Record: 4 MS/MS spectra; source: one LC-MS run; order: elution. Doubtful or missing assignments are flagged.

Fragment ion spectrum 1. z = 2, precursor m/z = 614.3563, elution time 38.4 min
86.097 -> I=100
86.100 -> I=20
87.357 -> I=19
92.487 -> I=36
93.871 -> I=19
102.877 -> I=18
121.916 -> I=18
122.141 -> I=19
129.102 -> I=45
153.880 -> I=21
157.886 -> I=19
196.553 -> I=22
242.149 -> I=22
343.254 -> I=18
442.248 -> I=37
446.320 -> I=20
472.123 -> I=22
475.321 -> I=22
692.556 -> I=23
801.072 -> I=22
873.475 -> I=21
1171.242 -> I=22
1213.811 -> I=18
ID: GALLVDRVEQK - weak
Matched peaks:
86.097 -> I=100 (L/I immonium)
86.100 -> I=20 (unassigned)
87.357 -> I=19 (unassigned)
92.487 -> I=36 (unassigned)
93.871 -> I=19 (unassigned)
102.877 -> I=18 (unassigned)
121.916 -> I=18 (unassigned)
122.141 -> I=19 (unassigned)
129.102 -> I=45 (y1-H2O)
153.880 -> I=21 (unassigned)
157.886 -> I=19 (unassigned)
196.553 -> I=22 (unassigned)
242.149 -> I=22 (b3)
343.254 -> I=18 (unassigned)
442.248 -> I=37 (unassigned)
446.320 -> I=20 (unassigned)
472.123 -> I=22 (unassigned)
475.321 -> I=22 (unassigned)
692.556 -> I=23 (unassigned)
801.072 -> I=22 (unassigned)
873.475 -> I=21 (y7)
1171.242 -> I=22 (unassigned)
1213.811 -> I=18 (unassigned)

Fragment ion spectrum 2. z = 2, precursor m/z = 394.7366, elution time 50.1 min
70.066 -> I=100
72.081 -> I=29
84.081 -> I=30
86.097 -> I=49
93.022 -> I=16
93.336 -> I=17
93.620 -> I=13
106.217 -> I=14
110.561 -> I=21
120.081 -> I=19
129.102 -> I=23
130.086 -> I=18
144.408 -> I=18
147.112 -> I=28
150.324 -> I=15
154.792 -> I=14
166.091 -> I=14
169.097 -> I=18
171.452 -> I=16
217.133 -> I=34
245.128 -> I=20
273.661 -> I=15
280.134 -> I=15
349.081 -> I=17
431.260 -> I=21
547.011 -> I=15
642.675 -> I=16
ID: no peptide assigned

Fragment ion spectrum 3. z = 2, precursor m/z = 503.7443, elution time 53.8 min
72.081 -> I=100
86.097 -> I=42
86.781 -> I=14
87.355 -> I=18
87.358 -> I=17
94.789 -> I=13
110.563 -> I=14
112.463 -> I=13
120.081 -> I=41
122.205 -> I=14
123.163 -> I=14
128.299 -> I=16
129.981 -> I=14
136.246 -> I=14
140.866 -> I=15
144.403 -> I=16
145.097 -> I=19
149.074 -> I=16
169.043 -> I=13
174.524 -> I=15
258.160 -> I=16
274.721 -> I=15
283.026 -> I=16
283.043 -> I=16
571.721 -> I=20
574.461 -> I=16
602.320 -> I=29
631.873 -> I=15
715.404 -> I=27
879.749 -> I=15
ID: MC[+57.0215]LGEGLAR - moderate
Matched peaks:
72.081 -> I=100 (unassigned)
86.097 -> I=42 (L/I immonium)
86.781 -> I=14 (unassigned)
87.355 -> I=18 (unassigned)
87.358 -> I=17 (unassigned)
94.789 -> I=13 (unassigned)
110.563 -> I=14 (unassigned)
112.463 -> I=13 (unassigned)
120.081 -> I=41 (unassigned)
122.205 -> I=14 (unassigned)
123.163 -> I=14 (unassigned)
128.299 -> I=16 (unassigned)
129.981 -> I=14 (unassigned)
136.246 -> I=14 (unassigned)
140.866 -> I=15 (unassigned)
144.403 -> I=16 (unassigned)
145.097 -> I=19 (unassigned)
149.074 -> I=16 (unassigned)
169.043 -> I=13 (unassigned)
174.524 -> I=15 (unassigned)
258.160 -> I=16 (unassigned)
274.721 -> I=15 (unassigned)
283.026 -> I=16 (unassigned)
283.043 -> I=16 (unassigned)
571.721 -> I=20 (unassigned)
574.461 -> I=16 (unassigned)
602.320 -> I=29 (y6)
631.873 -> I=15 (unassigned)
715.404 -> I=27 (y7)
879.749 -> I=15 (unassigned)

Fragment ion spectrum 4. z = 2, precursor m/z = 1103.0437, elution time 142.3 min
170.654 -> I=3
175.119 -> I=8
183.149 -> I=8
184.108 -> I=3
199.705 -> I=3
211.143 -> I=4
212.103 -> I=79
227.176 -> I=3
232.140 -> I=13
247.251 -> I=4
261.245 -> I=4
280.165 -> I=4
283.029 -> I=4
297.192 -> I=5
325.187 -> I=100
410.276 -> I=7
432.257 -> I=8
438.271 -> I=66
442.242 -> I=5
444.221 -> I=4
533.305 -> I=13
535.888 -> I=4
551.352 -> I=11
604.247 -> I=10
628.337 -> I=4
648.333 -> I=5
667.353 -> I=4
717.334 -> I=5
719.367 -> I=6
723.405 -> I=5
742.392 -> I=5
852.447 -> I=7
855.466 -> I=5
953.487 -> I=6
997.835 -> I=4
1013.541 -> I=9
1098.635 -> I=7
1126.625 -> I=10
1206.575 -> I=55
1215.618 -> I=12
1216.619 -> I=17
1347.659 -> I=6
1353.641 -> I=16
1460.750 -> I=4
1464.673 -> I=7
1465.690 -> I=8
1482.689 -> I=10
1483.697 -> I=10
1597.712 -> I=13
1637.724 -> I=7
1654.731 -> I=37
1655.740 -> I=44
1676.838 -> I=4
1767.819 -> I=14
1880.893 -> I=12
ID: no peptide assigned

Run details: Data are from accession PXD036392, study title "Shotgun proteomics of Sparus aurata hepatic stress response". The biological material was derived from Sparus aurata. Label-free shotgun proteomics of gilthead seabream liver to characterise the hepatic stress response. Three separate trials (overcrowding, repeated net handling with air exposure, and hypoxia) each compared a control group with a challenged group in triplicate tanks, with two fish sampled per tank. Experimental condition: material: liver; trial: net handling; time: 45 days. Digestion enzyme: trypsin. Analysis was carried out on Q Exactive.